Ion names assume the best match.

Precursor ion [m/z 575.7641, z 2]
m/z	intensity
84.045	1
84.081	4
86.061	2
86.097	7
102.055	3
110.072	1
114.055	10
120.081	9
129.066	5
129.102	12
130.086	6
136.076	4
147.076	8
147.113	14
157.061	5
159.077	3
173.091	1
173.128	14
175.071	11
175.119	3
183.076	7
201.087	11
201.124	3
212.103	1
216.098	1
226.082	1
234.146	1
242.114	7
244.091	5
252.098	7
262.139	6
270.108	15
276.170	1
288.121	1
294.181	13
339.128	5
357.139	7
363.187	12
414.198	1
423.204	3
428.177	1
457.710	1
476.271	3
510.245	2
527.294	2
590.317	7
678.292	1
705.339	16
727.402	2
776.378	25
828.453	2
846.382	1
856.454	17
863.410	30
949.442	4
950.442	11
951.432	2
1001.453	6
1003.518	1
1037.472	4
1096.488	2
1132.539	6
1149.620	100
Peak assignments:
84.081	imm. K-NH3
86.061	a_1
86.097	imm. L/I
114.055	b_1
129.102	y_1-H2O
130.086	y_1-NH3
147.076	internal-SS-CO
147.113	y_1
157.061	internal-SS-H2O
159.077	internal-SA
173.091	a_2
175.071	internal-SS
183.076	b_2-H2O
201.087	b_2
262.139	y_2
270.108	b_3-H2O
288.121	b_3
357.139	b_4-H2O
363.187	y_3
414.198	internal-ADNL
423.204	y_8-H2O^2+
428.177	b_5-H2O
476.271	y_4
590.317	y_5
705.339	y_6
776.378	y_7
846.382	y_8-NH3
863.410	y_8
950.442	y_9
1037.472	y_10
Assignment: [Acetyl]-ASSSADNLTDK (confident)
Modified residues: acetylation on the N-terminus | Elemental formula: C45H75N13O22 | Monoisotopic mass: 1149.5150 Da | Matched intensity: 51% | Bond coverage: 10 of 10 | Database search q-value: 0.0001 | Neutral mass: 1149.514 Da | Order not fixed by the main ion series: none

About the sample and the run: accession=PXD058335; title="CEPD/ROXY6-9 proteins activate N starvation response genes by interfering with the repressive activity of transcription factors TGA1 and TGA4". Species sampled: Arabidopsis thaliana. The sample: strain: Col-0; material: root; treatment: biotin 150 µM, 1 h; extract: streptavidin pull-down of biotinylated proteins. The peptides come from proteins digested with trypsin. The instrument was Q Exactive HF. Multiply charged fragments may be listed at their singly charged m/z, since the data were charge-deconvoluted.